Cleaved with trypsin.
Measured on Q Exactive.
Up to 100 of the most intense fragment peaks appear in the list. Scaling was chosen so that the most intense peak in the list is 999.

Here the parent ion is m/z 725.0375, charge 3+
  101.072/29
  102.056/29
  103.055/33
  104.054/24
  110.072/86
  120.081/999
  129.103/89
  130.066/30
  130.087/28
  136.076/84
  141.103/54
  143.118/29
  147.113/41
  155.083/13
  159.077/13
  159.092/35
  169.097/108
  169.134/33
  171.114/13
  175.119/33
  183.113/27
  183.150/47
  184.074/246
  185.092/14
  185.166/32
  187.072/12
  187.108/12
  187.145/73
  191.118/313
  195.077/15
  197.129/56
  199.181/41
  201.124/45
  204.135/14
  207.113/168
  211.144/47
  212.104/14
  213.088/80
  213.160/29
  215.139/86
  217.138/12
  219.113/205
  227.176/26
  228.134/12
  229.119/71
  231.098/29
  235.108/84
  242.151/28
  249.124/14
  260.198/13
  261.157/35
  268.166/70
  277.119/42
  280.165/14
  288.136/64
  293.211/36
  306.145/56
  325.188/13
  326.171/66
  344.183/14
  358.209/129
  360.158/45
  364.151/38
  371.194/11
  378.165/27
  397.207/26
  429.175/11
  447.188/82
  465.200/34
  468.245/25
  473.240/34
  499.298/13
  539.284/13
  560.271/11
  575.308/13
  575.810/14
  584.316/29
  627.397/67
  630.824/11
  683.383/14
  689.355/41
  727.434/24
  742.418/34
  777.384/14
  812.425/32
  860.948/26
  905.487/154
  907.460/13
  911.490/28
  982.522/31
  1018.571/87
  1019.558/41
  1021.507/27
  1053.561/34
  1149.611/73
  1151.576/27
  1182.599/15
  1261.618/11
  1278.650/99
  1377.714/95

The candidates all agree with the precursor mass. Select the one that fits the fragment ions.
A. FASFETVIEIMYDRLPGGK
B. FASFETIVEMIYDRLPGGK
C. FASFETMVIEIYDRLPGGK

Best fit: B

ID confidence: 0.99
Ion assignments:
147.113,y1
204.135,y2
261.157,y3
358.209,y4
627.397,y6
742.418,y7
905.487,y8
1018.571,y9
1149.611,y10
575.308,y10^2+
1278.650,y11
1377.714,y12
689.355,y12^2+
860.948,y15^2+
219.113,b2
306.145,b3
129.103,y1-H2O
130.087,y1-NH3
187.108,y2-NH3
1261.618,y11-NH3
630.824,y11-H2O^2+
288.136,b3-H2O
191.118,a2
155.083,internal-PG
159.077,internal-AS
183.150,internal-LP-CO
185.166,internal-IV-CO
187.145,internal-TI-CO
197.129,internal-TI-H2O
201.124,internal-VE-CO
207.113,internal-SF-CO
211.144,internal-LP
212.104,internal-PGG
213.088,internal-ET-H2O
213.160,internal-IV
215.139,internal-TI
229.119,internal-VE
231.098,internal-ET
235.108,internal-SF
249.124,internal-FE-CO
268.166,internal-LPG
277.119,internal-FE
325.188,internal-LPGG
326.171,internal-ETI-H2O
344.183,internal-ETI
360.158,internal-VEM
364.151,internal-SFE
378.165,internal-FET
465.200,internal-SFET
473.240,internal-IVEM
102.056,E immonium
104.054,M immonium
120.081,F immonium
136.076,Y immonium
575.810,y10^2+ M+1